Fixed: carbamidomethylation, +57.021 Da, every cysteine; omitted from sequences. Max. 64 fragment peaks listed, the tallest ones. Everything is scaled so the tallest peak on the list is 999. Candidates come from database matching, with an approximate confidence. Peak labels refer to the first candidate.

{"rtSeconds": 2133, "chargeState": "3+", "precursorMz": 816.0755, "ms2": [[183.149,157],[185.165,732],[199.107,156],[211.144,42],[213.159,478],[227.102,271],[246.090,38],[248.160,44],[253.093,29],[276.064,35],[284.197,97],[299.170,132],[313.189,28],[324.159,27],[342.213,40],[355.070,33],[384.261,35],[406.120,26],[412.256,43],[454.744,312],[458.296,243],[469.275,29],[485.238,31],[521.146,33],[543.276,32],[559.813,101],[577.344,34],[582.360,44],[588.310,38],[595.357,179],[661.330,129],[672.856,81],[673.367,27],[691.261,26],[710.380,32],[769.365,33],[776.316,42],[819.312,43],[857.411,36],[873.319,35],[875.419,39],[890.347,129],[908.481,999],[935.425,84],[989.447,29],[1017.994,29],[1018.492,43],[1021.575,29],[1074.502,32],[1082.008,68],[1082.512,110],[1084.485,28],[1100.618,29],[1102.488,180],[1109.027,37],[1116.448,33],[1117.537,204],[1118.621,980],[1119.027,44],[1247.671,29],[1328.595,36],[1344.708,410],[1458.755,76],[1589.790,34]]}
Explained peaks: 248.160: y2, 458.296: y4, 595.357: y5, 710.380: y6, 908.481: y8, 454.744: y8++, 1021.575: y9, 1118.621: y10, 559.813: y10++, 1247.671: y11, 1344.708: y12, 672.856: y12++, 1458.755: y13, 1589.790: y14, 875.419: y15++, 1017.994: y18++, 1082.008: y20++, 1117.537: y21++, 213.159: b2, 284.197: b3, 412.256: b5, 469.275: b6, 582.360: b7, 857.411: b9, 1102.488: b11, 1328.595: b13, 577.344: y5-H2O, 1100.618: y10-H2O, 1109.027: y21-NH3++, 1084.485: b11-H2O, 185.165: a2, 384.261: a5, 1074.502: a11, 183.149: PI-CO internal, 199.107: PT internal, 211.144: PI internal, 227.102: PE internal, 246.090: MN internal, 253.093: DH internal, 276.064: DC internal, 299.170: GAGL internal, 313.189: IAGA internal, 406.120: CMN internal, 521.146: DCMN internal, 661.330: PIPTDH internal, 1018.492: y18++ isotope, 1082.512: y20++ isotope
Sequence: VIAGAGLDCMNPEPIPTDHPLTK
Assignment confidence: 0.99
PTMs: only the fixed ones
Theoretical neutral mass: 2445.2032 Da
Error: +0.6 ppm
Intensity explained: 91%
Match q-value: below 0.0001
Source protein: Glyoxylate reductase/hydroxypyruvate reductase (NEZAVI_LOCUS6763, A0A9P0H7D7)
Species: Nezara viridula
Measured neutral mass: 2445.205 Da
Order taken from the database: V1-I2, G4-A5, P16-T17, P20-L21, T22-K23

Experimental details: The sample comes from Nezara viridula. Recorded for this sample: material: salivary glands; sex and stage: mature female; extract: soluble protein extract, trypsin digest. Proteins were proteolysed with trypsin. Instrument: Q Exactive Plus.